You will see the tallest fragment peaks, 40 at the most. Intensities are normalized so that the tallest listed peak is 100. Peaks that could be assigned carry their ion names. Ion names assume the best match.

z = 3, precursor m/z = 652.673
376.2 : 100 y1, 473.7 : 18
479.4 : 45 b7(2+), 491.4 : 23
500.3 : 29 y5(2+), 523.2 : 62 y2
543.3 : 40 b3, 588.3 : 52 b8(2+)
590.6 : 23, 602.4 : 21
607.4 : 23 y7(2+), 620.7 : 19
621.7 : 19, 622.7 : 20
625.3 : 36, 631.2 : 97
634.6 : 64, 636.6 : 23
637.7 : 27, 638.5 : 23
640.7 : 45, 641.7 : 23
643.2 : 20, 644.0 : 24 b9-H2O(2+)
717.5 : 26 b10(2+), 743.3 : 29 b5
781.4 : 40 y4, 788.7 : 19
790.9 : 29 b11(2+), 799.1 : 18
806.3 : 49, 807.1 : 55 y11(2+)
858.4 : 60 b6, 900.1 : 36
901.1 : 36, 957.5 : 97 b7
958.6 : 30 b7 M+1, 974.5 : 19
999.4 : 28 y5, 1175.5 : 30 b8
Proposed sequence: [TMT6plex]-LAEISDVW[Dioxidation]EEM[Oxidation]K[TMT6plex]
Confidence: probable
Elemental formula: C80[13C]8H140N16[15N]2O29S | Backbone bonds with an ion: 8 of 11 | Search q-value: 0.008 | Order taken from the database: A2-E3, I4-S5

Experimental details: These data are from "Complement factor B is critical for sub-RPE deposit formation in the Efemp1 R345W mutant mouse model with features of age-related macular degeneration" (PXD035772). The sample under study is from Mus musculus. Enzyme: trypsin. Fragment spectra were generated by CID and measured on Orbitrap Fusion Lumos. Fragment tolerance: 0.5 m/z.